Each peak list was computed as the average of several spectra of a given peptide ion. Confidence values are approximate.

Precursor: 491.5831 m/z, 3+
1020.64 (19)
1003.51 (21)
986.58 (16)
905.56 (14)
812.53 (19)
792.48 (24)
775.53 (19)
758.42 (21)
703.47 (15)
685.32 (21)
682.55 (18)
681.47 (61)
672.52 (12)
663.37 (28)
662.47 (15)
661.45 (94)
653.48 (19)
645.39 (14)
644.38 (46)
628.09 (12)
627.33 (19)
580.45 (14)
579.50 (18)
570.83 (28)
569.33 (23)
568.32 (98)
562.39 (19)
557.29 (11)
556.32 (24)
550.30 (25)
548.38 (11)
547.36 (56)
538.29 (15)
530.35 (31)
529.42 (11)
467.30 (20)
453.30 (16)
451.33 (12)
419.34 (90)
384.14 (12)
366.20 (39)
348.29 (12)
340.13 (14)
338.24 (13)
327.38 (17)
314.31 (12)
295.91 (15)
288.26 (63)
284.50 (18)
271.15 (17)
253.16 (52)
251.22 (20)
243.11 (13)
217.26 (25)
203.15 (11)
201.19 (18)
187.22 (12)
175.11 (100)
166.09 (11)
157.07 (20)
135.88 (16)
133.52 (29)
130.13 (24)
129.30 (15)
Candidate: TTIHDIMNQMIR
Confidence: almost certain
Formula: C61H105N19O19S2
Calculated monoisotopic mass: 1471.7276 Da
Matched intensity: 56%
Fragment assignments: 175.11 = y1 | 568.32 = b5 | 661.45 = y5 | 419.34 = y3 | 288.26 = y2 | 681.47 = b6 | 547.36 = y4 | 644.38 = y5-NH3 | 530.35 = y4-NH3 | 663.37 = b6-H2O | 550.30 = b5-H2O | 792.48 = y6 | 569.33 = b5 M+1 | 1003.51 = y8-NH3 | 1020.64 = y8 | 812.53 = b7 | 579.50 = y9++ | 682.55 = b6 M+1 | 453.30 = b4 or y7++ | 662.47 = y5 M+1 | 645.39 = y5-NH3 M+1 | 905.56 = y7 | 203.15 = b2 | 548.38 = y4 M+1

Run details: The sample is from Zea mays. Note that fragmentation was by HCD. MS2 resolution: low (0.5 m/z tolerance).